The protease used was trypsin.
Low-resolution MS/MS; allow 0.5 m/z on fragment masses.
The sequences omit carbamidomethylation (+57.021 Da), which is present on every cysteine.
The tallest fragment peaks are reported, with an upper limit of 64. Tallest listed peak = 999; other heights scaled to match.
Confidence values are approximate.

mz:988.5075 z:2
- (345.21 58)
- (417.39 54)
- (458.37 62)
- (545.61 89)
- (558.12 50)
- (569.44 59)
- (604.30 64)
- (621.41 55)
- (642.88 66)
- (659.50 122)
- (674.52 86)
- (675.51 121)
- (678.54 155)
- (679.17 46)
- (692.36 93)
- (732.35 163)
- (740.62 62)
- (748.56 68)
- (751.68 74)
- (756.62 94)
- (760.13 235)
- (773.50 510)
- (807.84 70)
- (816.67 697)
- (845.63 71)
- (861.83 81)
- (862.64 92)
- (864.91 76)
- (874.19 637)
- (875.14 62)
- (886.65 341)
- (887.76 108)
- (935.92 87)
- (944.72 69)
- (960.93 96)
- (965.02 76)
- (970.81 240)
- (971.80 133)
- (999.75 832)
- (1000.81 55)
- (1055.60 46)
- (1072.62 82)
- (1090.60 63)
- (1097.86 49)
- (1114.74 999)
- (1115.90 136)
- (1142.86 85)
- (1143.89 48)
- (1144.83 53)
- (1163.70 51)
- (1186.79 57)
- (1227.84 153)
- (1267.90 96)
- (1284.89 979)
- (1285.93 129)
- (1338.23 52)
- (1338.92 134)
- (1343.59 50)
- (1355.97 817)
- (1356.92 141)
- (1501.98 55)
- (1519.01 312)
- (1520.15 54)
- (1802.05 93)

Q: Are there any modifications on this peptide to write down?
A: Nope.

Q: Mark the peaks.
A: y3 +LER 417.39, y4 +K 545.61, y5 +N 659.50, y6 +N 773.50, y7 +I 886.65, y8 +L 999.75, y9 +D 1114.74, y9²⁺ 558.12, y10 +I 1227.84, y11 +G 1284.89, y12 +A 1355.97, y12²⁺ 678.54, y13 +Y 1519.01, y13²⁺ 760.13, y14²⁺ +L 816.67, y15²⁺ +D 874.19, b3 +NDD 345.21, b4 +L 458.37, b5 +Y 621.41, b6 +A 692.36, b8 +GI 862.64, b10 +DL 1090.60, b16 1802.05, y6-NH3 756.62, y9-NH3 1097.86, y11-NH3 1267.90, y12-NH3 1338.92, y13-NH3 1501.98, b5-NH3 604.30, b6-H2O 674.52, b6-NH3 675.51, b7-NH3 732.35, b8-NH3 845.63, b10-H2O 1072.62, b11-NH3 1186.79, y7 iso1 887.76, y8 iso1 1000.81, y9 iso1 1115.90, y11 iso1 1285.93, y12 iso1 1356.92, y13 iso1 1520.15

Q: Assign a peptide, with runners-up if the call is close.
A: NDDLYAGIDLINNKLER
Estimated probability: 99%

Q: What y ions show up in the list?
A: y3, y4, y5, y6, y7, y8, y9, y10, y11, y12, y13, y14 and y15.

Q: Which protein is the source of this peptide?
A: Ribosome hibernation promotion factor (hpf, Q99VM3), residues 71 to 87.

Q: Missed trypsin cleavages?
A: 1; cleavage was missed after K14.